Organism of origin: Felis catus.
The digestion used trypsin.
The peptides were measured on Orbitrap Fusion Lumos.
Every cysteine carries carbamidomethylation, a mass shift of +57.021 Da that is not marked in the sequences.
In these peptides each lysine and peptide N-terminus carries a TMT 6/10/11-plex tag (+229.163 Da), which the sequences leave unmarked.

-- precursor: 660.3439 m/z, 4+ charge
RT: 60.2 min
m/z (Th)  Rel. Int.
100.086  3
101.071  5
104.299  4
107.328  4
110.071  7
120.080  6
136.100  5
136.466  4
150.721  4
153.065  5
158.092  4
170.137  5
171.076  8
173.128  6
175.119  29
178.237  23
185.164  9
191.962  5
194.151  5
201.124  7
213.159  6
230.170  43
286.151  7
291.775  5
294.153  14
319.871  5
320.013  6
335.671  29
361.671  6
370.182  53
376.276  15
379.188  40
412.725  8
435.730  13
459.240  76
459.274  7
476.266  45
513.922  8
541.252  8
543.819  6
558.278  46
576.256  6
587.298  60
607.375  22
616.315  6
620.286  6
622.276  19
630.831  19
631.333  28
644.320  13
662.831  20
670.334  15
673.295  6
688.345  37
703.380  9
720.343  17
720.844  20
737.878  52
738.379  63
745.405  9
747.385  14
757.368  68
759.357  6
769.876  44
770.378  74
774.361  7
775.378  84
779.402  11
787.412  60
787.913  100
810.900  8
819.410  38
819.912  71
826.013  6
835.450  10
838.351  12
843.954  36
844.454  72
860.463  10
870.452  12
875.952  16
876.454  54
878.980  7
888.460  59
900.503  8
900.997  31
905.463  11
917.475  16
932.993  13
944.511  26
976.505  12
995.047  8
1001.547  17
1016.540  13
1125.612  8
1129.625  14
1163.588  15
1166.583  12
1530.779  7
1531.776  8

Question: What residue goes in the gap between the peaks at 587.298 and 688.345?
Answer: A gap of 101.047 fits threonine (T), residue mass 101.048.

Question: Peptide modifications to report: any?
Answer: Yes. On the peptide: oxidation on M17.

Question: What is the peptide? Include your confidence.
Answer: GGDQTSLLVVDKETDHM[+15.9949]YR
Match probability: 99%

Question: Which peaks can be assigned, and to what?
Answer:
101.071 → immonium Q
110.071 → immonium H
158.092 → y1-NH3
175.119 → y1
230.170 → intact tag
459.240 → b3
558.278 → y4-CH4SO
587.298 → b4
622.276 → y4
630.831 → y8-CH4SO(2+)
631.333 → y8-CH4SO(2+) isotope
662.831 → y8(2+)
670.334 → b5-H2O
688.345 → b5
703.380 → internal DKET
720.343 → y9(2+)
720.844 → y9(2+) isotope
737.878 → y10-CH4SO(2+)
738.379 → y10-CH4SO(2+) isotope
747.385 → a6
757.368 → b6-H2O
769.876 → y10(2+)
770.378 → y10(2+) isotope
775.378 → b6
787.412 → y11-CH4SO(2+)
787.913 → y11-CH4SO(2+) isotope
810.900 → y11-NH3(2+)
819.410 → y11(2+)
819.912 → y11(2+) isotope
838.351 → y6
843.954 → y12-CH4SO(2+)
844.454 → y12-CH4SO(2+) isotope
860.463 → a7
870.452 → b7-H2O
875.952 → y12(2+)
888.460 → b7
1001.547 → b8

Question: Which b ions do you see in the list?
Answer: b3, b4, b5, b6, b7 and b8.

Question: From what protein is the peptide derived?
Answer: PDZ domain-containing protein (PDZK1, A0ABI7ZKX1), residues 386 to 404.